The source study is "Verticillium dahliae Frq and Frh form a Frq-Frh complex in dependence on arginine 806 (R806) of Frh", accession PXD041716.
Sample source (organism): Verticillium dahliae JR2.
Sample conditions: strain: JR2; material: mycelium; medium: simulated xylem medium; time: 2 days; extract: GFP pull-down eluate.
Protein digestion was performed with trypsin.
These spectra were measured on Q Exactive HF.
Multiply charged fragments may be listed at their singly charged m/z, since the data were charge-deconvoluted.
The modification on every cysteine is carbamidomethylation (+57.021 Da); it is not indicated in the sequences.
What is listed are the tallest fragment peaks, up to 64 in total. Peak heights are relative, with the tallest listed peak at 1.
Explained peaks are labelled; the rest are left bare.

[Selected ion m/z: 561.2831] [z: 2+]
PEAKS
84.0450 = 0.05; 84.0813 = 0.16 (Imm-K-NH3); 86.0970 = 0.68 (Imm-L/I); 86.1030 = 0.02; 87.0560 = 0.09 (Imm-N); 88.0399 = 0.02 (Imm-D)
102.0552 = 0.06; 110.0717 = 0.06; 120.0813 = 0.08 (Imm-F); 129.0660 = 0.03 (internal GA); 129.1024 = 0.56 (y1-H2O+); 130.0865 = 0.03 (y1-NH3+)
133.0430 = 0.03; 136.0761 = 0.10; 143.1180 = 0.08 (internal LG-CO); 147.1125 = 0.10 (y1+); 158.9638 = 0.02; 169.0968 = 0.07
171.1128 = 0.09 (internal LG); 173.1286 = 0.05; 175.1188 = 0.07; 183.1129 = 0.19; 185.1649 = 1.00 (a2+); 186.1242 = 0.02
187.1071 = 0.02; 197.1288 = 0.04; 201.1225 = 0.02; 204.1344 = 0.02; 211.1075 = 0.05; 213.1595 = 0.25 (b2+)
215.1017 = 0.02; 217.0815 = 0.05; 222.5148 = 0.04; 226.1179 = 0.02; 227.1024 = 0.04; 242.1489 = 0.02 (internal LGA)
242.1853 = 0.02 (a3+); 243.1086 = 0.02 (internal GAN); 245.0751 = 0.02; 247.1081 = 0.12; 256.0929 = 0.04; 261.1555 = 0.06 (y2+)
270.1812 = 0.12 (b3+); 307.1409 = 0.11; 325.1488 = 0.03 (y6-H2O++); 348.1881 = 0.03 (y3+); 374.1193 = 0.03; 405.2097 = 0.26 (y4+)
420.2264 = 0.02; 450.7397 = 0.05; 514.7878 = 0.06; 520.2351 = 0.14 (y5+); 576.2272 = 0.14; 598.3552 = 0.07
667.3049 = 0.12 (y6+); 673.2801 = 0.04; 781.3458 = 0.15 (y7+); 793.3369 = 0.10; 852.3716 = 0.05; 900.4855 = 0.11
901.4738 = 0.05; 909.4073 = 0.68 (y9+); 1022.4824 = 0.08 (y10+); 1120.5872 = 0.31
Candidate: VLGANFDGSNK (firm, 99%)
Modifications: none
Elemental formula: C48H76N14O17
Intensity explained: 67%
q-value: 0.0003
Species: Verticillium dahliae
Measured neutral mass: 1120.552 Da
Order taken from the database: none